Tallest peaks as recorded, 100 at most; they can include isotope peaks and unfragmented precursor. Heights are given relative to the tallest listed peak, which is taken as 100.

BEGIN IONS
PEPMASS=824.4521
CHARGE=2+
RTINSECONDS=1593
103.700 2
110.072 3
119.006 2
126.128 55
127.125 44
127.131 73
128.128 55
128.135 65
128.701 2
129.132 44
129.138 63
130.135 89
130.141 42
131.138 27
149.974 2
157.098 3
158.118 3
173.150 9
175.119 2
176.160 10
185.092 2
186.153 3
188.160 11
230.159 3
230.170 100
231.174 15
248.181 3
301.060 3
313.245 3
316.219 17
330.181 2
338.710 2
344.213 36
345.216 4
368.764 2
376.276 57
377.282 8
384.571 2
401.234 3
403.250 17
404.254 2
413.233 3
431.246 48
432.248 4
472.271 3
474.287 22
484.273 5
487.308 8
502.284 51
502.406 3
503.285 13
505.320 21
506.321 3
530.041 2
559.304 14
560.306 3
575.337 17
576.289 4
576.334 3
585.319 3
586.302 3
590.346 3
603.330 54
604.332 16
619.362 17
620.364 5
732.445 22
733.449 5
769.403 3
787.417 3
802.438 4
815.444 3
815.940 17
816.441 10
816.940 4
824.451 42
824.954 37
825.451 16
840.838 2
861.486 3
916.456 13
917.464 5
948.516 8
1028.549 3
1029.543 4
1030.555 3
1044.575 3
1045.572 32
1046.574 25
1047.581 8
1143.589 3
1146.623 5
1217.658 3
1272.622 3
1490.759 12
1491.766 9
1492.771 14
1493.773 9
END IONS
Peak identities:
- 376.276: y1 +K(+229.16)
- 505.320: y2 +E
- 619.362: y3 +N
- 732.445: y4 +L
- 861.486: y5 +E
- 948.516: y6 +S
- 1045.572: y7 +P
- 1146.623: y8 +T
- 1217.658: y9 +A
- 344.213: b1 +(+229.16)-N
- 431.246: b2 +S
- 502.284: b3 +A
- 603.330: b4 +T
- 787.417: b6 +PS
- 916.456: b7 +E
- 1029.543: b8 +L
- 1143.589: b9 +N
- 1272.622: b10 +E
- 487.308: y2-H2O
- 1028.549: y7-NH3
- 413.233: b2-H2O
- 484.273: b3-H2O
- 585.319: b4-H2O
- 586.302: b4-NH3
- 769.403: b6-H2O
- 316.219: a1
- 403.250: a2
- 474.287: a3
- 575.337: a4
- 815.444: parent-H2O 2+
- 815.940: parent-NH3 2+
- 824.451: parent 2+
- 157.098: internal PS-CO
- 185.092: internal PS
- 230.170: whole tag
- 126.128: tag reporter
- 127.125: tag reporter
- 127.131: tag reporter
- 128.128: tag reporter
- 128.135: tag reporter
- 129.132: tag reporter
- 129.138: tag reporter
- 130.135: tag reporter
- 130.141: tag reporter
- 131.138: tag reporter
- 231.174: whole tag iso1
- 345.216: b1 iso1
- 377.282: y1 iso1
- 404.254: a2 iso1
- 432.248: b2 iso1
- 503.285: b3 iso1
- 506.321: y2 iso1
- 604.332: b4 iso1
- 620.364: y3 iso1
- 733.449: y4 iso1
- 816.441: parent-NH3 2+ iso1
- 816.940: parent-NH3 2+ iso2
- 824.954: parent 2+ iso1
- 825.451: parent 2+ iso2
- 917.464: b7 iso1
- 1030.555: b8 iso1
- 1046.574: y7 iso1
- 1047.581: y7 iso2
Match: (+229.16)-NSATPSELNEK(+229.16)
Match probability: 0.99
Modified residues: a TMT 6/10/11-plex tag on the N-terminus and a TMT 6/10/11-plex tag on K11; Elemental formula: C64[13C]8H120N16[15N]2O25; Theoretical neutral mass: 1646.8881 Da; Precursor error: +0.9 ppm; Cleavages seen: 10 of 10; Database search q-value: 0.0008; Source protein: Optineurin (Optn, Q8K3K8); Position in protein: 344-354; Protein's organism: Mus musculus; Neutral mass: 1646.890 Da

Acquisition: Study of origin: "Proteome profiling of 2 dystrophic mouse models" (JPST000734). Source organism: Mus musculus. The sample: strain: C57BL/6 background; material: tibialis anterior muscle; health: mixed: healthy and Duchenne muscular dystrophy models; time: 80 weeks of age; multiplexed genotypes: wild type, mdx, mdx52 (3 mice each); fraction: IEF fraction 59. Cleaved with trypsin. The measurements used Q Exactive as the mass spectrometer and HCD for fragmentation.